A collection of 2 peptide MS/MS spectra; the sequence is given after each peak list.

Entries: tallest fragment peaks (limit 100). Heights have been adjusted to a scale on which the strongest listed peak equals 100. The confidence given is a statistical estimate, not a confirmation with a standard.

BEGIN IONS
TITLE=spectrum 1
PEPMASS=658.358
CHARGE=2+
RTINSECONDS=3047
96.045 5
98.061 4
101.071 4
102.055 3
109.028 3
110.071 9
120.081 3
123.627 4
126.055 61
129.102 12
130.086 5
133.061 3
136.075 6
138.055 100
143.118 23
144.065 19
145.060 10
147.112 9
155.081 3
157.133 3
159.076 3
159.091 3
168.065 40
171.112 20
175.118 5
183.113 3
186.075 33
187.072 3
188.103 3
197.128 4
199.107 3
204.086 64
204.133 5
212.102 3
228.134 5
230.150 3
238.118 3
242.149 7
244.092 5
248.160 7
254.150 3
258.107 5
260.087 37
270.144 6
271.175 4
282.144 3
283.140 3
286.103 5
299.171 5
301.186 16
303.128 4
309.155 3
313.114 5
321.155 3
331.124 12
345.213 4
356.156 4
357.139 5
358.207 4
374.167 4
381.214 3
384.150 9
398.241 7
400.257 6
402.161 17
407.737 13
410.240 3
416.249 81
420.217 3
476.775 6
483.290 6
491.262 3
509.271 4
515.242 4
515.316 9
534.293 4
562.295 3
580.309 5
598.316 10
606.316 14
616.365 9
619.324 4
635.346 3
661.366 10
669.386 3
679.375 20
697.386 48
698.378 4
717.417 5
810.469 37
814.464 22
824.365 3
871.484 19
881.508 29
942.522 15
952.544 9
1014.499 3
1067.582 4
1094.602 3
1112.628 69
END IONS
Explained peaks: {"y1 +K": 147.112, "y2 +T": 248.160, "y4 +PA": 416.249, "y5 +V": 515.316, "y6 +T": 616.365, "y7 +T": 717.417, "y8 +P": 814.464, "y8++": 407.737, "y9 +G": 871.484, "y10 +A": 942.522, "b2 +GL": 171.112, "b3 +A": 242.149, "b4 +G": 299.171, "b7 +PTT": 598.316, "b8 +V": 697.386, "y1-H2O": 129.102, "y1-NH3": 130.086, "y2-H2O": 230.150, "y3-H2O": 301.186, "y4-H2O": 398.241, "b7-H2O": 580.309, "b8-H2O": 679.375, "a2": 143.118, "a4": 271.175, "HexNAc fragment": 138.055, "HexNAc fragment": 144.065, "HexNAc-2H2O": 168.065, "HexNAc-H2O": 186.075, "HexNAc": 204.086, "Y0": 1112.628, "GP internal": 155.081, "VP internal": 197.128, "PT internal": 199.107, "PAT internal": 270.144}
Candidates:
  GLAGPTTVPATK, carrying O-linked sugar of composition HexNAc1 (+203.079 Da) at an undetermined site: 0.90
Neutral mass: 1314.701 Da

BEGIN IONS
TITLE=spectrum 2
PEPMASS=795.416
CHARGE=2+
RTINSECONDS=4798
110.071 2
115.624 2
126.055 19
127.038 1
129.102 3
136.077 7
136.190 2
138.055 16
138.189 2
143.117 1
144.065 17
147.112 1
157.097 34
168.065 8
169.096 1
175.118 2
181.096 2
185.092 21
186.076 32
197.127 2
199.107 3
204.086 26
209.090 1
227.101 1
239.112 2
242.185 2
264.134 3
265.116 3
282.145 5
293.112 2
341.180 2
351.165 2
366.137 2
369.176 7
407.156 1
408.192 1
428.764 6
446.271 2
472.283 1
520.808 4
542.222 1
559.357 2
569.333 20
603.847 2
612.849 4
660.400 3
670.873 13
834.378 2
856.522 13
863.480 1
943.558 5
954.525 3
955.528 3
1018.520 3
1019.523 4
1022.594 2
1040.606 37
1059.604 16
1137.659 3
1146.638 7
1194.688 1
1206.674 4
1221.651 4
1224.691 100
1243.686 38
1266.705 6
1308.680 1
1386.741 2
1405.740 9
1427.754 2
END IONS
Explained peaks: {"y1 +R": 175.118, "y4 +SIA": 446.271, "y5 +L": 559.357, "y6 +T": 660.400, "y8 +PV": 856.522, "y8++": 428.764, "y9 +S": 943.558, "y9++": 472.283, "y10 +P": 1040.606, "y10++": 520.808, "y11 +P": 1137.659, "y11++": 569.333, "b2 +SP": 185.092, "b3 +P": 282.145, "b4 +S": 369.176, "y10-H2O": 1022.594, "b3-H2O": 264.134, "b4-H2O": 351.165, "a2": 157.097, "a4": 341.180, "HexNAc fragment": 138.055, "HexNAc fragment": 144.065, "HexNAc-2H2O": 168.065, "HexNAc-H2O": 186.076, "HexNAc": 204.086, "HexHexNAc": 366.137, "Y0++": 612.849, "Y0": 1224.691, "Y1": 1427.754, "PV internal": 197.127}
Candidates:
  SPPSPVTLSIAR plus O-linked sugar of composition HexNAc1Hex1 (+365.132 Da), site not determined: 0.90
Neutral mass: 1588.817 Da

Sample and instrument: The sample material stems from Mus musculus. Conditions of this sample: genotype: wild type. Digested with trypsin. The instrument in this experiment was Q Exactive Plus; ions were fragmented by HCD.